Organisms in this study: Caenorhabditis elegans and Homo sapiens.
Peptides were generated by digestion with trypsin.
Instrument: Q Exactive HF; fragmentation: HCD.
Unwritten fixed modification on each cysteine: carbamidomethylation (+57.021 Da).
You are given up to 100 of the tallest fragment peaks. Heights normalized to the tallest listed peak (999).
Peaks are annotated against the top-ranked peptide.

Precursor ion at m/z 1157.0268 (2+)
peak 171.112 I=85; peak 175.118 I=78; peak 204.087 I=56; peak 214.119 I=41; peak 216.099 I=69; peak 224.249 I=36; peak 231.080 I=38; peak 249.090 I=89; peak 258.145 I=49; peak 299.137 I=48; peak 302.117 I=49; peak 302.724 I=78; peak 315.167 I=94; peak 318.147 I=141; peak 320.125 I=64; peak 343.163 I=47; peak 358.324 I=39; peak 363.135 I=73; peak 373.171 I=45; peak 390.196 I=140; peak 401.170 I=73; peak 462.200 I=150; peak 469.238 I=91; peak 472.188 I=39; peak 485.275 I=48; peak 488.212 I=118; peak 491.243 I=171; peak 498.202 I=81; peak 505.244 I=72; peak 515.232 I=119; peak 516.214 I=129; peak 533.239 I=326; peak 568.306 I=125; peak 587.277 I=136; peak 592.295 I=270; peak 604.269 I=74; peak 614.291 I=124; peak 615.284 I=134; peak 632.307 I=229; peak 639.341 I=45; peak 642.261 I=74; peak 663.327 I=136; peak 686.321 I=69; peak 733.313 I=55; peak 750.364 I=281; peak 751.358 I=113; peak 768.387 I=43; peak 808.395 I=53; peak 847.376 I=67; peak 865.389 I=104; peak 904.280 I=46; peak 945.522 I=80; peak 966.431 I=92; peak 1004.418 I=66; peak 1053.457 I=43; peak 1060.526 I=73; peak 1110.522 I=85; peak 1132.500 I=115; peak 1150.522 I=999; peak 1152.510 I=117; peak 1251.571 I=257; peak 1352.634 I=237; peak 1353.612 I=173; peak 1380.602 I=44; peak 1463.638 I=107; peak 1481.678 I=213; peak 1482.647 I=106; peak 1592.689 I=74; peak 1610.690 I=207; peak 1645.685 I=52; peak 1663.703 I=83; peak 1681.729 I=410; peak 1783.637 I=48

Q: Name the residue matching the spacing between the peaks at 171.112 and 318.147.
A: The gap amounts to 147.035; the matching residue is methionine (M) with oxidation at residue mass 147.035.

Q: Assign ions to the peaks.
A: y3+ +NEK = 390.196; y4+ +T = 491.243; y5+ +T = 592.295; y6+ +A = 663.327; y7+ +S = 750.364; y8+ +D = 865.389; y9+ +T = 966.431; y10+ +S = 1053.457; y11+ +P = 1150.522; y12+ +T = 1251.571; y13+ +T = 1352.634; y14+ +E = 1481.678; y15+ +E = 1610.690; y16+ +A = 1681.729; b2+ +VA = 171.112; b3+ +M(ox) = 318.147; b5+ +TN = 533.239; b6+ +V = 632.307; y2-H2O+ = 258.145; y3-NH3+ = 373.171; y8-H2O+ = 847.376; y11-H2O+ = 1132.500; y14-H2O+ = 1463.638; y15-H2O+ = 1592.689; y16-H2O+ = 1663.703; b5-CH4SO+ = 469.238; b5-H2O+ = 515.232; b5-NH3+ = 516.214; b6-CH4SO+ = 568.306; b6-H2O+ = 614.291; b6-NH3+ = 615.284; b7-CH4SO+ = 639.341; b7-NH3+ = 686.321; b8-CH4SO+ = 768.387; a5+ = 505.244; int. NV = 214.119; int. TN = 216.099; int. M(ox)T-H2O = 231.080; int. M(ox)T = 249.090; int. AM(ox)T-H2O = 302.117; int. TNV = 315.167; int. AM(ox)T = 320.125; int. M(ox)TN = 363.135; int. M(ox)TNV = 462.200

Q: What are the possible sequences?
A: VAM(ox)TNVAEETTPSTDSATTNEK (prob. 0.99)

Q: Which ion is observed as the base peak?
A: m/z 1150.522 = y11+; the last 11 residues (PSTDSATTNEK), charge 1+.

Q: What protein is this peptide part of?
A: Tetratricopeptide SHNi-TPR domain-containing protein (nasp-2, O17687, Caenorhabditis elegans), residues 30 to 51.

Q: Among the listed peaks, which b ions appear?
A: b2, b3, b5 and b6.

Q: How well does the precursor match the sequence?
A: Using the theoretical m/z of 1157.0236, one obtains an error of +2.8 ppm.